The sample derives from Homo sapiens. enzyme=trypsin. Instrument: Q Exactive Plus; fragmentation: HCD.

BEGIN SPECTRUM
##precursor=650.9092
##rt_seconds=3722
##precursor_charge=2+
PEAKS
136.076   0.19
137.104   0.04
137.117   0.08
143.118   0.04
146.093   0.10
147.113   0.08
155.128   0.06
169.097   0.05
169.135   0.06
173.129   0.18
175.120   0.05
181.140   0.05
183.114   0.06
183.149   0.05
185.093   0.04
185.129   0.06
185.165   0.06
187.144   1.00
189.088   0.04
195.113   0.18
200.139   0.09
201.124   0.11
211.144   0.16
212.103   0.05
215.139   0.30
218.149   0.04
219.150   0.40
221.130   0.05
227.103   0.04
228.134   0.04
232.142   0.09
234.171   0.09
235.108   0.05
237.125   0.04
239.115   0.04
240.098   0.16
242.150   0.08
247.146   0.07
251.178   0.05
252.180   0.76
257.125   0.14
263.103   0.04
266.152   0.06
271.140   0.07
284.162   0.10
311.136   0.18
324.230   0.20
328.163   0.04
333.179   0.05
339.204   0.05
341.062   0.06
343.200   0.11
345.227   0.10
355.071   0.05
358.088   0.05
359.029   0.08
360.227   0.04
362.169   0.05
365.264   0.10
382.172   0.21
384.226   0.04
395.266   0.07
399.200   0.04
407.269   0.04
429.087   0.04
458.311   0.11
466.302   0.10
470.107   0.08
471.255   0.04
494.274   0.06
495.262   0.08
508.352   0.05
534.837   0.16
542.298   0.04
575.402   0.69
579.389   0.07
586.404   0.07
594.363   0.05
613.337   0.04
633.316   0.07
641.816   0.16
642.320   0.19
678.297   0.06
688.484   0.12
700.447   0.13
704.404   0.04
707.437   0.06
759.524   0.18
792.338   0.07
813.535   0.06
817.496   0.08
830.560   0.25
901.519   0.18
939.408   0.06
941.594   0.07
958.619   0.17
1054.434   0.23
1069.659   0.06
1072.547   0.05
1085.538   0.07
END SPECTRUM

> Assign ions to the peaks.
a2 (187.14) | y2 (252.18) | y5 (575.40) | b2 (215.14) | y8 (830.56) | internal-IPL (324.23) | y7 (759.52) | y9 (958.62) | y6 (688.48) | b3 (343.20) | y3 (365.26) | y2-18 (234.17) | y1-18 (137.12) | internal-AIPL (395.27) | y9-17 (941.59) | internal-QAA (271.14) | y1 (155.13) | y10-17 (1069.66) | y8-17 (813.54) | y8-17^2 (407.27) | internal-QAAI (384.23) | internal-QQA (328.16) | b4 (471.26) | b6 (613.34) | internal-QQAA (399.20) | b5 (542.30)

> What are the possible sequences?
1. TLQQAAIPLLPK[+8.0142] (0.99)

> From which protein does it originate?
Neurotrypsin (PRSS12, P56730), residues 780 to 791.

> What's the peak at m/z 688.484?
m/z 688.484 is assigned as y6, that is, the last 6 residues (IPLLPK), charge 1+.

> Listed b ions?
b2, b3, b4, b5 and b6.